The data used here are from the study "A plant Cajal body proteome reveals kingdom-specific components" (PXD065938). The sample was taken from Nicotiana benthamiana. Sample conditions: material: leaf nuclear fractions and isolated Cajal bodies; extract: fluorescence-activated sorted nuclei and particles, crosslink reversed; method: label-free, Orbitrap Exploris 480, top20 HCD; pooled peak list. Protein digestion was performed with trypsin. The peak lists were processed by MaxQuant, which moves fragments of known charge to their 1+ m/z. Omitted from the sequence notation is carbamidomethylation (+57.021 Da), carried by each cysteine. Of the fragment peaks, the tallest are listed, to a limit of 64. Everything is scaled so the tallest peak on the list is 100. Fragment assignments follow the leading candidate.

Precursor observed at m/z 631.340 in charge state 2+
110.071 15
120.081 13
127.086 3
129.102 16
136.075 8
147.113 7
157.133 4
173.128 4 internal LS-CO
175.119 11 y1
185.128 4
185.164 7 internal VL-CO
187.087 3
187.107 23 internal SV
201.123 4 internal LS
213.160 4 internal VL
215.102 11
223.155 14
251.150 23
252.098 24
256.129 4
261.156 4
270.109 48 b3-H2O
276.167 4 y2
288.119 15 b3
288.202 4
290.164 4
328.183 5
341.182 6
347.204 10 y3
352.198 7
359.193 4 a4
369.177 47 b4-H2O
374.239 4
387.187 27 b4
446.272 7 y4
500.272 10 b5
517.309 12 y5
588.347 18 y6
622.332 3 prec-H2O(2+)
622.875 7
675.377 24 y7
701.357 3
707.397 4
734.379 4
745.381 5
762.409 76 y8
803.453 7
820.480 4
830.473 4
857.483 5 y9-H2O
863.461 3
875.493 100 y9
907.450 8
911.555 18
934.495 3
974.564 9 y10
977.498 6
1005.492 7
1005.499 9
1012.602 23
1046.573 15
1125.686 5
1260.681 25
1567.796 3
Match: (+42.01)-ASSVLSSAAVATR
Probability: 99%
Elemental formula: C52H92N16O20
Share of listed intensity explained: 58%
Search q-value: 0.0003
Precursor neutral mass: 1260.665 Da
Residues the ladder does not order: A1-S3